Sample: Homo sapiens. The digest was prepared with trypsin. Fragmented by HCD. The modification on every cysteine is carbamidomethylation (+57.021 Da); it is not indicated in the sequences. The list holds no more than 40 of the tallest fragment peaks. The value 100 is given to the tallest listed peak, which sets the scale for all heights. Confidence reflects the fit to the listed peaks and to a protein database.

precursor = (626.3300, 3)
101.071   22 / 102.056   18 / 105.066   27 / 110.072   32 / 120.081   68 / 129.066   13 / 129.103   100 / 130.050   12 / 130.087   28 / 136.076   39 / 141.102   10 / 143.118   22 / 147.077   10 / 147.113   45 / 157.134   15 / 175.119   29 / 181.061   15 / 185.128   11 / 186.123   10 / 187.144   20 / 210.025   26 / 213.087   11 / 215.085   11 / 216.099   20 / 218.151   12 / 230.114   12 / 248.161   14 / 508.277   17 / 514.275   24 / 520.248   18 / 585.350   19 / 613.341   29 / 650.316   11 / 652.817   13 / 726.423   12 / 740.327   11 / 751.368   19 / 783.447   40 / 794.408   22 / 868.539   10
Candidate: RQTQVLGLTQ(deam)TCETLK
Assignment confidence: 0.85
Lower-ranked matches: RQTQVLGLTQTCETLK via the M+1 peak [0.05]
Deamidation and a 13C precursor both add about 1 Da.
Modified residues: deamidation on Q10
Molecular formula: C78H137N23O28S
Mass error: -2.3 ppm
Backbone bonds with an ion: 7 of 15
Organism: Homo sapiens
Identified fragments (top candidate):
101.071	imm Q
102.056	imm E
129.103	y1-H2O+
130.087	y1-NH3+
147.113	y1+
514.275	b4+
585.350	a5+
613.341	b5+
650.316	y5+
726.423	b6+
751.368	y6+
783.447	b7+